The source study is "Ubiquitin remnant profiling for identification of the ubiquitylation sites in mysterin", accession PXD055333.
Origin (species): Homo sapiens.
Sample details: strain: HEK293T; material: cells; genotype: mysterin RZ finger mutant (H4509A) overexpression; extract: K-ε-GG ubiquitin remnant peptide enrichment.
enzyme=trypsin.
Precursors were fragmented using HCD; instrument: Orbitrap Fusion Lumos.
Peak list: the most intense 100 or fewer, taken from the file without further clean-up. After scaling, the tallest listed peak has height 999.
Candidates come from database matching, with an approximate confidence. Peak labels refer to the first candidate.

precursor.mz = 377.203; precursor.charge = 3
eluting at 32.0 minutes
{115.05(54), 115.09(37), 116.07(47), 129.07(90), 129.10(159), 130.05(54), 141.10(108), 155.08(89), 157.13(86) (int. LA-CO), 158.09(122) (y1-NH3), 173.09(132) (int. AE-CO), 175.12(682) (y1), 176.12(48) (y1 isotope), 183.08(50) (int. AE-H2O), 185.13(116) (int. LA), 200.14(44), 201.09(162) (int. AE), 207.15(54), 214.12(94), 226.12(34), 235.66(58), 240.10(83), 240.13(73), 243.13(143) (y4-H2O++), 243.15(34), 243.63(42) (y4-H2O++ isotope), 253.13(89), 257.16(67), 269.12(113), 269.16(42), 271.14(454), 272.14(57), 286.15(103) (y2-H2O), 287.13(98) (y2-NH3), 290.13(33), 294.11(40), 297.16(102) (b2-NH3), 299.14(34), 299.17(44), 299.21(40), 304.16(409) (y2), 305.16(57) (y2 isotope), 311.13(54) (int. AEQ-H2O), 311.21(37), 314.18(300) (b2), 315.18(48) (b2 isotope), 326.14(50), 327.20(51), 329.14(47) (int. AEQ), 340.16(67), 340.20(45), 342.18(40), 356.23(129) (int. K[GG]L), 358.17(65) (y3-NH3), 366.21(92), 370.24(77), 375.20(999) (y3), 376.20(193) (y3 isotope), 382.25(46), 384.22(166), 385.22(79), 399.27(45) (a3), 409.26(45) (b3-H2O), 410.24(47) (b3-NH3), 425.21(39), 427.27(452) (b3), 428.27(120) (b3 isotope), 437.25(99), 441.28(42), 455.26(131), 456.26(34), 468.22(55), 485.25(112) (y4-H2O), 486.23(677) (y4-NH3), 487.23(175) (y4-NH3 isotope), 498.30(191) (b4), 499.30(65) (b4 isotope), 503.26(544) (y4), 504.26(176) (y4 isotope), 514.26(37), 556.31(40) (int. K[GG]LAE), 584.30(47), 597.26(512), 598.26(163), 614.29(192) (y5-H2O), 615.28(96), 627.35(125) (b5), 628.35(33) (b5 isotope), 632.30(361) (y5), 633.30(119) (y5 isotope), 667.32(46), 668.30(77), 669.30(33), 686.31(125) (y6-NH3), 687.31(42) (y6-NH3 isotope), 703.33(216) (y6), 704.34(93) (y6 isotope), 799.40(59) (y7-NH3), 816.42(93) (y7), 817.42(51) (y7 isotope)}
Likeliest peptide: AK[GG]LAEQAER
Posterior probability: 99%
Lower-ranked matches: none
Modified residues: a diglycine remnant of ubiquitin on K2; Chemical formula: C46H80N16O17; Matched intensity: 66%; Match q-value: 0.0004; Observed mass: 1128.587 Da